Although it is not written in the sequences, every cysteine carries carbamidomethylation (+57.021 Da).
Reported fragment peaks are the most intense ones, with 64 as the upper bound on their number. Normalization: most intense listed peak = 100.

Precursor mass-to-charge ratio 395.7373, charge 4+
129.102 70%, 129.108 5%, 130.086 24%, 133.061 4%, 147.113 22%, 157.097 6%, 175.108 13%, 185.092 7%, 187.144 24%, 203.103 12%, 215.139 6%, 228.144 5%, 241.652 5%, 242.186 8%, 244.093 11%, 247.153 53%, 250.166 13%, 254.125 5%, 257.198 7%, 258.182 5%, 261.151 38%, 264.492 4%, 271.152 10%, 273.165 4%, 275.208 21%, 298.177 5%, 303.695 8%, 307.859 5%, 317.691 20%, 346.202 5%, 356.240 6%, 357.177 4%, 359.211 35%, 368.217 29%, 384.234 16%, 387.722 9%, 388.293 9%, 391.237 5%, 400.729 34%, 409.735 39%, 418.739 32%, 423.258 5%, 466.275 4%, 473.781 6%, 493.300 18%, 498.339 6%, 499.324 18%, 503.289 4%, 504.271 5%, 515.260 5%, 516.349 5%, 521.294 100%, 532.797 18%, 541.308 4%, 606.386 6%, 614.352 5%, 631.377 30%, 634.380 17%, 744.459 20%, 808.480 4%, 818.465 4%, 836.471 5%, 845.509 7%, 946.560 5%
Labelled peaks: 129.10 (y1-H2O); 130.09 (y1-NH3); 147.11 (y1); 175.11 (int TT-CO); 185.09 (int TT-H2O); 187.14 (int IT-CO); 203.10 (int TT); 215.14 (int IT); 242.19 (int LK); 244.09 (int DQ); 250.17 (y4-NH3^2+); 254.13 (b2-NH3); 257.20 (y2-H2O); 258.18 (y2-NH3); 261.15 (b4^2+); 271.15 (b2); 275.21 (y2); 317.69 (b5^2+); 356.24 (a3); 357.18 (int IDQ); 359.21 (b6-H2O^2+); 368.22 (b6^2+); 384.23 (b3); 388.29 (y3); 391.24 (precursor-H2O^4+); 409.74 (b7-H2O^2+); 418.74 (b7^2+); 423.26 (y7^2+); 466.28 (b8-H2O^2+); 473.78 (y8^2+); 493.30 (a4); 498.34 (y4-H2O); 499.32 (y4-NH3); 503.29 (b4-H2O); 504.27 (b4-NH3); 516.35 (y4); 521.29 (b4); 532.80 (b9^2+); 606.39 (a5); 614.35 (y5-NH3); 631.38 (y5); 634.38 (b5); 744.46 (y6); 808.48 (a7); 818.47 (b7-H2O); 836.47 (b7); 845.51 (y7); 946.56 (y8)
Rank 1: NRLHITTIDQLKK
Probability correct: 0.99
Elemental formula: C69H122N22O20 | Intensity explained: 83% | Backbone bonds with an ion: 11 of 12 | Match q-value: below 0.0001 | Residues whose order the peaks leave open: N1-R2

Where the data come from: Cleavage enzyme: trypsin. Fragmentation by HCD; spectra measured on Orbitrap Exploris 480.